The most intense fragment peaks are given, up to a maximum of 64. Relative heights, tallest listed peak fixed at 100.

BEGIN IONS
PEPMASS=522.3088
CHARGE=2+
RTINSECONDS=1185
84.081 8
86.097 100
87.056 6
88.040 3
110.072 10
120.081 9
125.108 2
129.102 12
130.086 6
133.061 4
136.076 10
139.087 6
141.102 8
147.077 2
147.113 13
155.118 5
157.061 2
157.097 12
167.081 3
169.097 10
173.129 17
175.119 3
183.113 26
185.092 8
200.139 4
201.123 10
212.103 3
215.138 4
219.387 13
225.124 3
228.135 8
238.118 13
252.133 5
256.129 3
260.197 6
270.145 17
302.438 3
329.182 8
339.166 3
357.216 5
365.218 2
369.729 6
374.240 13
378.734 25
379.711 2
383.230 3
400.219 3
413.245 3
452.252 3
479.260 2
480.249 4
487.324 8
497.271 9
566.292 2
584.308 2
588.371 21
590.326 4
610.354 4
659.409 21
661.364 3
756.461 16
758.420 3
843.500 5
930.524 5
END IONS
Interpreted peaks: 147.113 = y1 +K; 374.240 = y3 +IN; 487.324 = y4 +I; 843.500 = y7 +QLD; 930.524 = y8 +S; 201.123 = b2 +IS; 329.182 = b3 +Q; 129.102 = y1-H2O; 130.086 = y1-NH3; 357.216 = y3-NH3; 413.245 = y7-H2O(2+); 183.113 = b2-H2O; 173.129 = a2; 84.081 = imm(K-NH3); 86.097 = imm(L/I); 87.056 = imm(N); 88.040 = imm(D)
Possible peptides:
1) ISQLDIINK [0.80]
Measured neutral mass: 1042.603 Da

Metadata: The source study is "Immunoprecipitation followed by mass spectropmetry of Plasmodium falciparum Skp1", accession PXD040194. organism=Plasmodium falciparum 3D7. Enzymatic digestion was performed using trypsin. Spectra were acquired by HCD fragmentation; the instrument was Q Exactive HF.